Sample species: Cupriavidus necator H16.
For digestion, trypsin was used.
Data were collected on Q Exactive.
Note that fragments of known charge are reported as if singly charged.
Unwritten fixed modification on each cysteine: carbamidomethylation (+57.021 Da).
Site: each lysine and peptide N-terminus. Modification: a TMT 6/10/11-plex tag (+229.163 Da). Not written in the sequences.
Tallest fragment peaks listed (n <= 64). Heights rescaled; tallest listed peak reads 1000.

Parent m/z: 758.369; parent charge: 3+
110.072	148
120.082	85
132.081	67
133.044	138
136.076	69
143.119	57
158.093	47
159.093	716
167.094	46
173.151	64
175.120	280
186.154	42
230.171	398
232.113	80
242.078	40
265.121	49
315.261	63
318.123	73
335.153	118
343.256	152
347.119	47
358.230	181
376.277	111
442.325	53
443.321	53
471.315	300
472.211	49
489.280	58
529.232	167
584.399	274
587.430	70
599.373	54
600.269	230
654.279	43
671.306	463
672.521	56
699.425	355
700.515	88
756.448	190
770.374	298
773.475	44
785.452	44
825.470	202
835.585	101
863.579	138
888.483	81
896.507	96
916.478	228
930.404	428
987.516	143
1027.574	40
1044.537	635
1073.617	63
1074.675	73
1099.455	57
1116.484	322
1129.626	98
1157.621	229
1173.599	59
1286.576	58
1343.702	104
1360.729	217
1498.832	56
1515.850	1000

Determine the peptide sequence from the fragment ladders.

The neutral mass is 2272.085 Da for the 3+ precursor at m/z 758.369.

y series (read from the C-terminus; start 19.018, water plus a proton):
y1 175.120: +156.102 = R
y2 335.153: +160.033 = C(+57.02)
y3 472.211: +137.058 = H
y4 529.232: +57.021 = G
y5 600.269: +71.037 = A
y6 671.306: +71.037 = A
y7 770.374: +99.068 = V
y8 930.404: +160.030 = C(+57.02)
y9 1116.484: +186.080 = W
From the end of the y ladder to the whole peptide (MH+): 1156.61 = unidentified residues

b series, read from the N-terminus, beginning at a proton (1.007):
b1 358.230: +357.223 = Q with the terminal +229.16
b2 471.315: +113.085 = L/I
b3 584.399: +113.084 = L/I
b4 699.425: +115.026 = D
b5 756.448: +57.023 = G
b6 916.478: +160.030 = C(+57.02)
b7 987.516: +71.038 = A
b8 1044.537: +57.021 = G
b9 1157.621: +113.084 = L/I
b10 1343.702: +186.081 = W

Assigned peptide QILDGCAGLWCVAAGHCR, theoretical mass 2272.087 Da. Caveat: nothing in these steps tells L from I.

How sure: 0.99
Fragment matches:
Imm-H: 110.07
Imm-C(cam): 133.04
y_1-NH3+: 158.09
Imm-W: 159.09
y_1+: 175.12
intact tag: 230.17
y_4++: 265.12
y_2-NH3+: 318.12
y_2+: 335.15
WC internal: 347.12
b_1+: 358.23
a_2+: 443.32
b_2+: 471.32
y_3+: 472.21
y_4+: 529.23
b_3+: 584.40
y_5+: 600.27
y_6-NH3+: 654.28
y_6+: 671.31
b_4+: 699.43
b_5+: 756.45
y_7+: 770.37
a_6+: 888.48
b_6+: 916.48
y_8+: 930.40
b_7+: 987.52
b_8+: 1044.54
y_9-NH3+: 1099.46
y_9+: 1116.48
a_9+: 1129.63
b_9+: 1157.62
b_10+: 1343.70